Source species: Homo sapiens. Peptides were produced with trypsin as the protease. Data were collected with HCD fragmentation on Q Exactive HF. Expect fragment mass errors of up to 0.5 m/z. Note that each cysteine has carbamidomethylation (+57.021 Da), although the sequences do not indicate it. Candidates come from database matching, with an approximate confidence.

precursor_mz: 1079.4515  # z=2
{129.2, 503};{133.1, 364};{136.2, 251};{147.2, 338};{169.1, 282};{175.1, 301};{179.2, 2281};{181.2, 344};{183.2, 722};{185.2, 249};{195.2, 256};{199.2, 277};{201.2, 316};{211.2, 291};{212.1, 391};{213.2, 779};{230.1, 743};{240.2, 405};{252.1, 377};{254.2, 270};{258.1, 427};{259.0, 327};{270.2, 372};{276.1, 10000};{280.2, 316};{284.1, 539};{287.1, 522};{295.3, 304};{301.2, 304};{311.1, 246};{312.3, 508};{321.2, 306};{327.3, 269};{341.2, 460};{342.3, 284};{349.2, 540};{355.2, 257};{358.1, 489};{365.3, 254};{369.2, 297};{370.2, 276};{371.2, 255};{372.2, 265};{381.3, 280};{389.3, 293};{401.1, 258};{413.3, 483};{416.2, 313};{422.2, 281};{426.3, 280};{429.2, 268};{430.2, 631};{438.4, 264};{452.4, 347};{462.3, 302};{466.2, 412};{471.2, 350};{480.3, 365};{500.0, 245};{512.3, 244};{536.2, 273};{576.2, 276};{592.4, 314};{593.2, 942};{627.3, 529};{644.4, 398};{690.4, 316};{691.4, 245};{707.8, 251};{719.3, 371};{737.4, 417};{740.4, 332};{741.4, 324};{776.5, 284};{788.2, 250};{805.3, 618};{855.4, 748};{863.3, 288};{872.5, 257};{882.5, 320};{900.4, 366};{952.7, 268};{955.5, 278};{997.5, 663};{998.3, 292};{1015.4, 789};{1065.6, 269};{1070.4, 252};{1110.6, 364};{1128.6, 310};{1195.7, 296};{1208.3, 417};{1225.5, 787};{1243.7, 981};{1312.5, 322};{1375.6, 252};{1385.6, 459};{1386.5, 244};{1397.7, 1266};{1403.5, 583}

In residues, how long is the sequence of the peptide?
18 residues long.

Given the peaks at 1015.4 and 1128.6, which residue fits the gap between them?
Subtraction gives 113.2, which matches the residue mass of leucine or isoleucine (L/I) (113.1).

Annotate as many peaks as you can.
[(136.2, "immonium Y"), (179.2, "y1"), (230.1, "a2"), (240.2, "b2-H2O"), (276.1, "y2"), (372.2, "b3-NH3"), (719.3, "b6-H2O"), (900.4, "b7"), (997.5, "b8-H2O"), (1015.4, "b8"), (1110.6, "b9-H2O"), (1128.6, "b9"), (1225.5, "b10-H2O"), (1243.7, "b10"), (1385.6, "b11-H2O"), (1403.5, "b11")]

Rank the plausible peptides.
#1 EQMPNHYDLDCPTAPIPC | high

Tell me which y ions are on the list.
y1 and y2.

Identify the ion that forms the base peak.
Identity of m/z 276.1: y2 - the last 2 residues (PC), charge 1+.

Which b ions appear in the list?
b7, b8, b9, b10 and b11.